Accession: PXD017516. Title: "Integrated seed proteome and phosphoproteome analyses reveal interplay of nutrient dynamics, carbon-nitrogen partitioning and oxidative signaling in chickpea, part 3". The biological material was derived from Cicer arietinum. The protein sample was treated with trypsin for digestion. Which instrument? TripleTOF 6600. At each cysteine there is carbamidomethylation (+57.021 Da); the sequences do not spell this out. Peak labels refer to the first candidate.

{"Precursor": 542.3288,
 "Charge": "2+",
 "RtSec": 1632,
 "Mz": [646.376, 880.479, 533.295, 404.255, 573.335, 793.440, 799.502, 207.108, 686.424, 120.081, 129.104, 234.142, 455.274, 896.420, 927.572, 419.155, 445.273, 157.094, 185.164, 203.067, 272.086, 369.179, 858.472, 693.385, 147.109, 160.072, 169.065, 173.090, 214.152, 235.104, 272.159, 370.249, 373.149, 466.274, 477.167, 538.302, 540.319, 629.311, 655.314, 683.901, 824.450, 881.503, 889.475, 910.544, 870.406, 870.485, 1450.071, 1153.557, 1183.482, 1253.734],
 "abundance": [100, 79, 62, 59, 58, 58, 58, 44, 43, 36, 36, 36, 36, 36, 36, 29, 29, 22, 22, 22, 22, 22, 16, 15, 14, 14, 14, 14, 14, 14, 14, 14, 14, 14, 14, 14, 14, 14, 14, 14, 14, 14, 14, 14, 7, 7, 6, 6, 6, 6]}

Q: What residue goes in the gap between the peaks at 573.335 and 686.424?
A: The residue matching the gap of 113.089 is leucine or isoleucine (L/I), residue mass 113.084.

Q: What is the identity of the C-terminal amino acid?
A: The residue is lysine (K).

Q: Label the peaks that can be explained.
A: 445.273 (y4), 573.335 (y5 +Q), 686.424 (y6 +I), 799.502 (y7 +I), 927.572 (y8 +Q), 157.094 (b2 +GV), 824.450 (b8), 910.544 (y8-NH3), 129.104 (a2)

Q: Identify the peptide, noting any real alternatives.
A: GVQIIQNALK, probability 99%